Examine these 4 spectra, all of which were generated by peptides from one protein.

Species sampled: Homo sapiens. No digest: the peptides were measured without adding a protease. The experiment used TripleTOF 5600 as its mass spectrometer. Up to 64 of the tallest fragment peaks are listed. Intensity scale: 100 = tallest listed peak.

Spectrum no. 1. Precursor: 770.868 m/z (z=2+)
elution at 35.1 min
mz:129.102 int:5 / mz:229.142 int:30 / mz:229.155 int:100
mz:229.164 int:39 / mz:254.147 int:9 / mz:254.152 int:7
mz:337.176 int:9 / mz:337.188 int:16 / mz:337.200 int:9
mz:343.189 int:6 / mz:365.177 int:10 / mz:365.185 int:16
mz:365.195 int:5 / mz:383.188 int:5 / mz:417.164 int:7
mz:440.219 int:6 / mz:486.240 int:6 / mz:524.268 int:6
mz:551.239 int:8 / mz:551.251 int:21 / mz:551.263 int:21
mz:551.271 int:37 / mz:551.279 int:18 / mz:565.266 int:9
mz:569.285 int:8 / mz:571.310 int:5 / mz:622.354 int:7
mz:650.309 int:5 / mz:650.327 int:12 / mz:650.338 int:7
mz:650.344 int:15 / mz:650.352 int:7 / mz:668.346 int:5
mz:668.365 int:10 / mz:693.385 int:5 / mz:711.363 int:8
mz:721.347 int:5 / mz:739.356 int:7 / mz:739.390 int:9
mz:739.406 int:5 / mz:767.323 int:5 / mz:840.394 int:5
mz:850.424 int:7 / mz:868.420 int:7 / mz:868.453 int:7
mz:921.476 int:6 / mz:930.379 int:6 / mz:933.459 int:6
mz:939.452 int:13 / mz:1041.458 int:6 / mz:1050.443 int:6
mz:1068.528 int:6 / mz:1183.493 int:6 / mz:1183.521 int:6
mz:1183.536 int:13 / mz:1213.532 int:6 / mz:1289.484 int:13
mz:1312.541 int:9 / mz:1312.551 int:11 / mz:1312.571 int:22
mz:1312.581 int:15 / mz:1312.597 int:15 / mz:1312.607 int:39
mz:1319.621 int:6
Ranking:
1. EPGVWVAEAEDEPL - 99%
Fragment ions: {"y2": 229.155, "internal-PGV": 254.152, "b4-H2O": 365.185, "b4": 383.188, "internal-WVAE": 486.240, "b5-H2O": 551.263, "b5": 569.285, "b6-H2O": 650.327, "b6": 668.346, "b7-H2O": 721.347, "b7": 739.390, "b8-H2O": 850.424, "b8": 868.420, "b9-H2O": 921.476, "b9": 939.452, "b10": 1068.528, "b11": 1183.521, "b12": 1312.571}

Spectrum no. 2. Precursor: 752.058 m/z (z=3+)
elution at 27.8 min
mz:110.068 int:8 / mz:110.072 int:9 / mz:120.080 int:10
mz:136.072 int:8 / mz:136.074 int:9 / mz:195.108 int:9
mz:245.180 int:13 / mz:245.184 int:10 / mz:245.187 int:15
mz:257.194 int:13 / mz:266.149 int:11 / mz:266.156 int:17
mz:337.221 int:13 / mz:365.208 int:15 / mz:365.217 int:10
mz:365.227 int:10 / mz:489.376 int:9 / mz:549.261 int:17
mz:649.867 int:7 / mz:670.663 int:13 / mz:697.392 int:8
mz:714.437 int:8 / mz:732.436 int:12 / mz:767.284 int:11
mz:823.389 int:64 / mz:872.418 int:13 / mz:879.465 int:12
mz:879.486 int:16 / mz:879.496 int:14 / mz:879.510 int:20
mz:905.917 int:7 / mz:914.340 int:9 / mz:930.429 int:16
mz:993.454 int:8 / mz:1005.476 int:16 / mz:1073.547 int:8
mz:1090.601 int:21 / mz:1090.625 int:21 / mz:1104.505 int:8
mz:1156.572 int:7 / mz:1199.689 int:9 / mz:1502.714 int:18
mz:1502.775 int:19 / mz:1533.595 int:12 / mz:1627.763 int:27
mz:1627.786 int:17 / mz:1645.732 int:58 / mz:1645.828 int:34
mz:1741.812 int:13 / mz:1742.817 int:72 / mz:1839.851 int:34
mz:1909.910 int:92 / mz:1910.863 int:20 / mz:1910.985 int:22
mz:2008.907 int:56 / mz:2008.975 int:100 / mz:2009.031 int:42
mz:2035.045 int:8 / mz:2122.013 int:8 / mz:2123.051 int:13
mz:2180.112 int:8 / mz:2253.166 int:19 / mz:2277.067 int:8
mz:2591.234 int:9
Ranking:
1. HPDRIIFPNHACEDPPAVLL - 99%
Fragment ions: {"immonium H": 110.072, "immonium F": 120.080, "y2": 245.187, "internal-PPA": 266.149, "internal-PPAV": 365.217, "b11²⁺": 649.867, "b6": 732.436, "b14²⁺": 823.389, "b7": 879.486, "b18²⁺": 1005.476, "b9-NH3": 1073.547, "b9": 1090.601, "b14-H2O": 1627.763, "b14": 1645.732, "b15": 1742.817, "b16": 1839.851, "b17": 1910.863, "b19": 2123.051}

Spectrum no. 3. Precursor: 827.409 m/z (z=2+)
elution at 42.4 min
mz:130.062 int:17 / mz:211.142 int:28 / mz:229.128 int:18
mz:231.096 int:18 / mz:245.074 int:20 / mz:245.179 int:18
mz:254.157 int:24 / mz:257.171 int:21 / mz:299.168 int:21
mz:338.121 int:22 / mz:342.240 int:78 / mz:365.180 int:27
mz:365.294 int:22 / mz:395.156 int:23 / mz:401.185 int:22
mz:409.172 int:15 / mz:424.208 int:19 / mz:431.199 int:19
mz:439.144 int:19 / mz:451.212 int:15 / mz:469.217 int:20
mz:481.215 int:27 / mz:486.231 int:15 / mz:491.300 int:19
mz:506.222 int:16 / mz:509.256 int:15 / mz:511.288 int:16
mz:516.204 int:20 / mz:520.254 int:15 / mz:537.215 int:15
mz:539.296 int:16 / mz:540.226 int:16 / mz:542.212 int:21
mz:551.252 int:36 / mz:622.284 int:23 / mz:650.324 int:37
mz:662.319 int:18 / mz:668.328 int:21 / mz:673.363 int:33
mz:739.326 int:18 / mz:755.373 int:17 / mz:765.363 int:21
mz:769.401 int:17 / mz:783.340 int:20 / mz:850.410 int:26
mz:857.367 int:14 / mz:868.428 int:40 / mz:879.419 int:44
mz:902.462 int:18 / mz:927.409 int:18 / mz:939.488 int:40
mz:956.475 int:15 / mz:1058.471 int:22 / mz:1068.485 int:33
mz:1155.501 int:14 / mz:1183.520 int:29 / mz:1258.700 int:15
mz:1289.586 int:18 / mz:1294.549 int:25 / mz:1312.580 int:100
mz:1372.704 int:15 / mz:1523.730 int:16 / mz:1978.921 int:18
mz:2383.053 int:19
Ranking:
1. EPGVWVAEAEDEPLL - 99%
Fragment ions: {"y2": 245.179, "y3": 342.240, "b4-H2O": 365.180, "internal-WVAE": 486.231, "internal-PGVWV": 539.296, "b5-H2O": 551.252, "b6-H2O": 650.324, "b6": 668.328, "b8-H2O": 850.410, "b8": 868.428, "b9": 939.488, "b10": 1068.485, "b11": 1183.520, "b12-H2O": 1294.549, "b12": 1312.580}

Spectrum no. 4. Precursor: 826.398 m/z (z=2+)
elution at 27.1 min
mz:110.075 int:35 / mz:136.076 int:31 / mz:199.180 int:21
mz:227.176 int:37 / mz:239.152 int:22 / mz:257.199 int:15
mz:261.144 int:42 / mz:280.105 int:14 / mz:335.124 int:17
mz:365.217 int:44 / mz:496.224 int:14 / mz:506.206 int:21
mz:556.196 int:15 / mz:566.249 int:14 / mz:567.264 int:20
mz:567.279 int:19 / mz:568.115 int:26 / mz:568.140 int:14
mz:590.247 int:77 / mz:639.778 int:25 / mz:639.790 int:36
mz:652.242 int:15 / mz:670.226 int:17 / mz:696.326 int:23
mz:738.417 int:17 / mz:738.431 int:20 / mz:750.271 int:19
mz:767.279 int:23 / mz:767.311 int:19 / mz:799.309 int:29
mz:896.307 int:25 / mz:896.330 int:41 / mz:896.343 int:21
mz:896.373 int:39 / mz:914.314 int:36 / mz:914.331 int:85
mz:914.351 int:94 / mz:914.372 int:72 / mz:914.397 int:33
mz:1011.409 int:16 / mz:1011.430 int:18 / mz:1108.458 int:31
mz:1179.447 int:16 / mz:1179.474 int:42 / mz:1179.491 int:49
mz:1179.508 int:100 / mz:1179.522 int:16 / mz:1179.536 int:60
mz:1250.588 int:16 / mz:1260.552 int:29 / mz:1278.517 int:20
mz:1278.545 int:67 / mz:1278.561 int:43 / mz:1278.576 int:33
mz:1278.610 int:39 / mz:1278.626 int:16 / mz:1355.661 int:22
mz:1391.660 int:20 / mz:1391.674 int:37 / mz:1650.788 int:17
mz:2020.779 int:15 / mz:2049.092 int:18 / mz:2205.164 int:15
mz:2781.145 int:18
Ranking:
1. FPNHACEDPPAVLLE - 99%
Fragment ions: {"y2": 261.144, "internal-PPAV": 365.217, "b4": 496.224, "b9²⁺": 506.206, "b5": 567.264, "b11²⁺": 590.247, "b12²⁺": 639.778, "b13²⁺": 696.326, "y7": 738.431, "b7": 799.309, "b8-H2O": 896.330, "b8": 914.351, "b9": 1011.409, "b10": 1108.458, "b11": 1179.491, "b12-H2O": 1260.552, "b12": 1278.561, "b13": 1391.660}

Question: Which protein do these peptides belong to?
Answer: Low-density lipoprotein receptor-related protein 10 (LRP10, Q7Z4F1).

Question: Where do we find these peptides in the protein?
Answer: HPDRIIFPNHACEDPPAVLL (17-36), FPNHACEDPPAVLLE (23-37), EPGVWVAEAEDEPL (698-711), EPGVWVAEAEDEPLL (698-712).

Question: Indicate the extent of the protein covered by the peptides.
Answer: 36 of its 713 residues (5%).